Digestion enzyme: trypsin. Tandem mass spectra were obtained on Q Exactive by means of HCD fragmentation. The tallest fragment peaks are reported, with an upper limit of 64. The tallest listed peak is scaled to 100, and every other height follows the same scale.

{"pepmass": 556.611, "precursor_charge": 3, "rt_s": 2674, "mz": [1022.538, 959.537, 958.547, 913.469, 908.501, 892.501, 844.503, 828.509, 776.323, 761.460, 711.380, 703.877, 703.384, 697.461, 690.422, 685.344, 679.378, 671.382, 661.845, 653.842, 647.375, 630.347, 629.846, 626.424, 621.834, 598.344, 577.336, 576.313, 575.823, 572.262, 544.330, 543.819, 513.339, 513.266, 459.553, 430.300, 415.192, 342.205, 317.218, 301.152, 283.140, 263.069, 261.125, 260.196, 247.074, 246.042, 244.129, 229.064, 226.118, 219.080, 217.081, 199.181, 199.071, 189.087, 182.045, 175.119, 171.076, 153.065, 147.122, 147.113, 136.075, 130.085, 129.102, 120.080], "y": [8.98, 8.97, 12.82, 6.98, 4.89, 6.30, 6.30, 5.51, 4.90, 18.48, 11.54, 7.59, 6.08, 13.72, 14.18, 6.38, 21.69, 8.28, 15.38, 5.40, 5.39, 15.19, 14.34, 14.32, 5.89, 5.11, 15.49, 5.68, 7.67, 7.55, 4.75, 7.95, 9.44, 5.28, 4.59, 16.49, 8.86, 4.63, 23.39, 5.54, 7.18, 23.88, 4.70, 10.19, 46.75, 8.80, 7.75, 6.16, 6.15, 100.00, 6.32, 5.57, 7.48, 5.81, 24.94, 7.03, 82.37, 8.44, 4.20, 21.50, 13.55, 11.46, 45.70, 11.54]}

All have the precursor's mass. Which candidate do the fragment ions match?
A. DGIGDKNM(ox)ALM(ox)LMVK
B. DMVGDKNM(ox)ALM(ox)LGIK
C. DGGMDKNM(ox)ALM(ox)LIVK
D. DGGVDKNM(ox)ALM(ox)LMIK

DMVGDKNM(ox)ALM(ox)LGIK, option B.

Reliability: probable
Next best: DM(ox)VGDKNMALM(ox)LGIK (outside chance)
Interpreted peaks (first sequence):
147.113  y1
260.196  y2
317.218  y3
430.300  y4
577.336  y5
690.422  y6
761.460  y7
908.501  y8
1022.538  y9
575.823  y10^2
661.845  y12^2
711.380  y13^2
247.074  b2
129.102  y1-H2O
130.085  y1-NH3
513.339  y5-CH4SO
626.424  y6-CH4SO
697.461  y7-CH4SO
543.819  y10-CH4SO^2
629.846  y12-CH4SO^2
679.378  y13-CH4SO^2
229.064  b2-H2O
219.080  a2
301.152  internal GDK
415.192  internal GDKN
630.347  y12-CH4SO^2+i